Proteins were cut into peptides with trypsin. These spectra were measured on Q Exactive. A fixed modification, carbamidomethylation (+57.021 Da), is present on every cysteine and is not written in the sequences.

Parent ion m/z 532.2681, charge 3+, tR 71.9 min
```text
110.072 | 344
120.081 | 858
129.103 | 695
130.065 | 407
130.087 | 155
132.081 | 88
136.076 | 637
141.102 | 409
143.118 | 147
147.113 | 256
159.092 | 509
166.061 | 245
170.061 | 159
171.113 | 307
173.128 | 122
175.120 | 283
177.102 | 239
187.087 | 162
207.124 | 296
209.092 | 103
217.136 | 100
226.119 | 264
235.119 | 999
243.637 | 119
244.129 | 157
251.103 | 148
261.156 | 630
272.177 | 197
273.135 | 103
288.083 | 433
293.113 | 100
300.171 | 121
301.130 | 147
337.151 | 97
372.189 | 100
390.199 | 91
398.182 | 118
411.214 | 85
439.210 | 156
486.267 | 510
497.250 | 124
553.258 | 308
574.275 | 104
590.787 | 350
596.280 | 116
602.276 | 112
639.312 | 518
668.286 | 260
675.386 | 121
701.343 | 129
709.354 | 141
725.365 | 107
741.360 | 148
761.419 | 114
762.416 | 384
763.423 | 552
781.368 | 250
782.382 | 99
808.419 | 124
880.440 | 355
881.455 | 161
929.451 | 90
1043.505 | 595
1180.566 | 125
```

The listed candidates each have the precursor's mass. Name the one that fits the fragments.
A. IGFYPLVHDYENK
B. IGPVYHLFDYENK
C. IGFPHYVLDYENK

IGFPHYVLDYENK, choice C. Matched fragment ions of the b and y series: 8 for A, 7 for B and 13 for C.

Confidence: confident
Matched peaks:
147.113  y1
261.156  y2
390.199  y3
553.258  y4
668.286  y5
781.368  y6
880.440  y7
1043.505  y8
1180.566  y9
590.787  y9++
639.312  y10++
741.360  y12++
171.113  b2
129.103  y1-H2O
130.087  y1-NH3
244.129  y2-NH3
372.189  y3-H2O
187.087  y3-NH3++
300.171  b3-H2O
143.118  a2
207.124  int PH-CO
235.119  int PH
273.135  int HY-CO
293.113  int YE
301.130  int HY
398.182  int PHY
439.210  int GFPH
497.250  int PHYV
725.365  int PHYVLD
110.072  H immonium
120.081  F immonium
136.076  Y immonium